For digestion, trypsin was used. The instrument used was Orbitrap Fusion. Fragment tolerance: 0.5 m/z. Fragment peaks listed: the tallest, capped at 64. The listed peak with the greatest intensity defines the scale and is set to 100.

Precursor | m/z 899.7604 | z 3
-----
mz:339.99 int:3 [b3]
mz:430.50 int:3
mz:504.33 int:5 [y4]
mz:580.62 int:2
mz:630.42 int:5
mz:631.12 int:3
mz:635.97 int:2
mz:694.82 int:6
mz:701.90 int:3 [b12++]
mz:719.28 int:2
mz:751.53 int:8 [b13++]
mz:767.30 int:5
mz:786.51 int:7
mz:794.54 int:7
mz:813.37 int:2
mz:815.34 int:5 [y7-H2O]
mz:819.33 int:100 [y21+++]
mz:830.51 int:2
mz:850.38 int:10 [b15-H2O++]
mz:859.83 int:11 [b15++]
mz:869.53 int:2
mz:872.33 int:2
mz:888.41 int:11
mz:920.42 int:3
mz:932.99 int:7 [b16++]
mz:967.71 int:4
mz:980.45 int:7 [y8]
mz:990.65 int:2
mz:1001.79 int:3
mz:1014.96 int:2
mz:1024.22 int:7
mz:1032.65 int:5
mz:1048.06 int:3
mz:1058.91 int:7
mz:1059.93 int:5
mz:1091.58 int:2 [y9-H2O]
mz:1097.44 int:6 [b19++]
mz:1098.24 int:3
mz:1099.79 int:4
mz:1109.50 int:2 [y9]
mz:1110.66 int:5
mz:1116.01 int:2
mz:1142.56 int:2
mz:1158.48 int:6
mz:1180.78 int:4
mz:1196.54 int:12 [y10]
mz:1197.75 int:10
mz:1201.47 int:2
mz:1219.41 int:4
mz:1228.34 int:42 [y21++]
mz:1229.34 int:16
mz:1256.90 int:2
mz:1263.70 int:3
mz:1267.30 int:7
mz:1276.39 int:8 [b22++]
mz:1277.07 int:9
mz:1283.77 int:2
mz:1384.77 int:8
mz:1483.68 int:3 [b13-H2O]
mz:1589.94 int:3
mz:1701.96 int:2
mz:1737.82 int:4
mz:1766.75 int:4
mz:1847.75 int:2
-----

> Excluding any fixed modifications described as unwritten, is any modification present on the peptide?
None to report.

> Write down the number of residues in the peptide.
Residues: 23.

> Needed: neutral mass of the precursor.
It is 2696.259 Da, since (m/z − 1.00728) × 3 gives that value.

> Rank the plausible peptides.
ELPEIDDEFAKDVSEFDTLDELK, probability 0.99

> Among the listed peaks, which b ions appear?
b3, b12, b13, b15, b16, b19 and b22.

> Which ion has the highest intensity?
m/z 819.33 corresponds to y21+++, i.e. the last 21 residues (PEIDDEFAKDVSEFDTLDELK), charge 3+.

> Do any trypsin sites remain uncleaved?
The missed-cleavage count is 1, with no cut after K11.